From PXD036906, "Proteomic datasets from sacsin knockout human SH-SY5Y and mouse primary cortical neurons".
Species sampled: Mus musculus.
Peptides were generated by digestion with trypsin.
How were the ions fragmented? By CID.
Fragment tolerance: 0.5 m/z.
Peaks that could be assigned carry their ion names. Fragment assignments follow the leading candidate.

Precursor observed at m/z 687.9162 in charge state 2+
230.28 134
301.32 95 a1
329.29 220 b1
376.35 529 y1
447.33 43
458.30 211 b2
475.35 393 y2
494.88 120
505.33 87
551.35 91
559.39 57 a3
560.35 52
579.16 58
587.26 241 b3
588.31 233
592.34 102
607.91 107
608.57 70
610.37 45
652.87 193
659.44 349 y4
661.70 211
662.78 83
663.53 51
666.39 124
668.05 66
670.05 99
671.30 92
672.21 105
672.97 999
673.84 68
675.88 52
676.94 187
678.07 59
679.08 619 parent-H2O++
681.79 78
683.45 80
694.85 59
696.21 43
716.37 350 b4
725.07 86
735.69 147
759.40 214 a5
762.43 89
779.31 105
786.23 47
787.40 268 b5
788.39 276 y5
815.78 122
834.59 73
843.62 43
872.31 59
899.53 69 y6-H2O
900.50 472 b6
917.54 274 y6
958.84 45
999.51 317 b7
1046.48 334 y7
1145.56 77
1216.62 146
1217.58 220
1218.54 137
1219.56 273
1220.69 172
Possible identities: {"(tmt)-VEEEALVK(tmt)": "99%"}
Mods: a TMT 6/10/11-plex tag on the N-terminus and a TMT 6/10/11-plex tag on K8
Chemical formula: C56[13C]8H109N11[15N]2O19
Share of listed intensity explained: 48%
Bond coverage: 7 of 7
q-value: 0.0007
Protein's organism: Mus musculus